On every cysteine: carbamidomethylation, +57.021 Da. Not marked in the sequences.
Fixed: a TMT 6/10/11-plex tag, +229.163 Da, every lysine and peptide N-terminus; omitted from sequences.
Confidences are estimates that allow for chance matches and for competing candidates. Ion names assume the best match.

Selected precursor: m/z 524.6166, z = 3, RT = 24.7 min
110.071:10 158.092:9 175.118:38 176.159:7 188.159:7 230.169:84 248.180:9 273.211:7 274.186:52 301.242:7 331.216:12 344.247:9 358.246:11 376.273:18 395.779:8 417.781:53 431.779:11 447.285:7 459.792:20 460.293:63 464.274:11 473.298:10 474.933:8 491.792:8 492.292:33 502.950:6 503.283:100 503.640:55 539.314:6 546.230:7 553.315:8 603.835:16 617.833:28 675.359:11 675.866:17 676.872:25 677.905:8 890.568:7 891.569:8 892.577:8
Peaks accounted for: y1 +R 175.118, y2 +V 274.186, b2(2+) +QK 358.246, b3(2+) +F 431.779, y1-NH3 158.092, y4-NH3 546.230, prec-CH4SO(3+) 503.283, tag ion 230.169
Top candidate: QKFM[Oxidation]CEVR
Confidence in the match: 95%
Modified residues: oxidation on M4
Molecular formula: C62[13C]8H116N16[15N]2O18S2
Monoisotopic mass: 1570.8365 Da
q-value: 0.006
Source protein: ATP-dependent RNA helicase A (Dhx9, O70133)
Location: 32-39
Protein's organism: Mus musculus
Precursor neutral mass: 1570.828 Da
Residues the ladder does not order: Q1-K2, M4-E6

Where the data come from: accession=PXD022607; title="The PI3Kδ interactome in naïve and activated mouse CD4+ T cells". Sample source (organism): Mus musculus. Digestion: trypsin. Acquired on Q Exactive Plus with HCD.